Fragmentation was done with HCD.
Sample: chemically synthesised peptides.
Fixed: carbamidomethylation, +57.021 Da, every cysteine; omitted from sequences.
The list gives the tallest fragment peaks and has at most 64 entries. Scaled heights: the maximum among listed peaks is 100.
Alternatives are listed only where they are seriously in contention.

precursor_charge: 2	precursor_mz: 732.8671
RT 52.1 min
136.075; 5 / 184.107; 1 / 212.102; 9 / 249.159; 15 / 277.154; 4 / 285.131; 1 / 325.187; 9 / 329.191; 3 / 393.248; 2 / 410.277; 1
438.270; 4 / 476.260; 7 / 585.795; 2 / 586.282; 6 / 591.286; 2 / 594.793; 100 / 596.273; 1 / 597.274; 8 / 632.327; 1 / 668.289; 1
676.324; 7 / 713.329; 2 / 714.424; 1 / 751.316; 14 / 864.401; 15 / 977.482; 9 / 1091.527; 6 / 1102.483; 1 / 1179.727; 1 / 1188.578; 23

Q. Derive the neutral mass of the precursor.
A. M = (m/z − 1.00728) × 2 = 1463.720 Da.

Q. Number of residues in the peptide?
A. Residue count: 12.

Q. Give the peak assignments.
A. 329.191 = y_3, 476.260 = y_4, 591.286 = y_5, 751.316 = y_6, 864.401 = y_7, 977.482 = y_8, 1091.527 = y_9, 1188.578 = y_10, 594.793 = y_10++, 676.324 = y_11++, 277.154 = b_2, 586.282 = y_10-NH3++, 249.159 = a_2, 184.107 = int PN-CO, 212.102 = int PN, 325.187 = int PNL, 438.270 = int PNLL, 713.329 = int PNLLCD, 136.075 = immonium Y

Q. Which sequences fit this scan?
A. LYPNLLCDFGPR
Certainty: very high
Not ruled out: nothing close

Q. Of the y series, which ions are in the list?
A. y3, y4, y5, y6, y7, y8, y9, y10 and y11.

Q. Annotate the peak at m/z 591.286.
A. The ion observed at m/z 591.286 is y_5. It represents the last 5 residues (DFGPR), charge 1+.

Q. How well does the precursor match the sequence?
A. Expected m/z 732.8688; deviation -2.4 ppm.

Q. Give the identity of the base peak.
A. That peak, m/z 594.793, is y_10++: the last 10 residues (PNLLCDFGPR), charge 2+.